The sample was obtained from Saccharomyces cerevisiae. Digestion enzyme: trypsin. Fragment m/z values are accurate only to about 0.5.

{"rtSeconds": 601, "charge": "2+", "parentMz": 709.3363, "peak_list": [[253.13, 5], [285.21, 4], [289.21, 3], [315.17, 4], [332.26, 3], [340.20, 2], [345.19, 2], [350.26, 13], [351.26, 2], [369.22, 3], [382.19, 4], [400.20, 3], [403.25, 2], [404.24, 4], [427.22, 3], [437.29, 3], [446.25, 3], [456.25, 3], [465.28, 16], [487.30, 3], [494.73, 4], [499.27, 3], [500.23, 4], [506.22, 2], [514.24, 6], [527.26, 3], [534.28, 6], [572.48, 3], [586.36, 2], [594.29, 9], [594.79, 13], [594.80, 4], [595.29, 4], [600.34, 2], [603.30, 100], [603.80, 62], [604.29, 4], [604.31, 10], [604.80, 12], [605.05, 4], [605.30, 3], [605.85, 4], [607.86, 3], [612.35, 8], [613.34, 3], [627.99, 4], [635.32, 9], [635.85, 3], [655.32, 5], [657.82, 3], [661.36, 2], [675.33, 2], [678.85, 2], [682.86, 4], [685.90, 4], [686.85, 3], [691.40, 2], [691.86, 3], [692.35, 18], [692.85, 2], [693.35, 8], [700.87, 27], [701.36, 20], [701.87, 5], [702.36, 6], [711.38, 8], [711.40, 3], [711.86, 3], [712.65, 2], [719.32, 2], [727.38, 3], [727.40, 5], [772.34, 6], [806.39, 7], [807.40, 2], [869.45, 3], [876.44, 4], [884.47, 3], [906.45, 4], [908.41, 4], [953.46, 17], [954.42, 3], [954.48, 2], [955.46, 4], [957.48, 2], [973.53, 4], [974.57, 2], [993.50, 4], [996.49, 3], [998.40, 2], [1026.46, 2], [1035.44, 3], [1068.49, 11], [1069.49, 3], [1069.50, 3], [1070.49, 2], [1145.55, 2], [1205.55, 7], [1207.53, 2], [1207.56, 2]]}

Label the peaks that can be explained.
* 289.21 = y2 +NR
* 403.25 = y3 +N
* 534.28 = y4 +M
* 635.32 = y5 +T
* 692.35 = y6 +G
* 806.39 = y7 +N
* 953.46 = y8 +F
* 1068.49 = y9 +D
* 1205.55 = y10 +H
* 603.30 = y10++
* 350.26 = b3 +LVH
* 465.28 = b4 +D
* 612.35 = b5 +F
* 884.47 = b8 +NGT
* 675.33 = y6-NH3
* 332.26 = b3-H2O
* 594.29 = b5-H2O
* 437.29 = a4
* 351.26 = b3 M+1
* 613.34 = b5 M+1
* 807.40 = y7 M+1
* 954.42 = y8 M+1
* 1069.49 = y9 M+1

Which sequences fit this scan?
LVHDFNGTMNNR
Posterior probability: 99%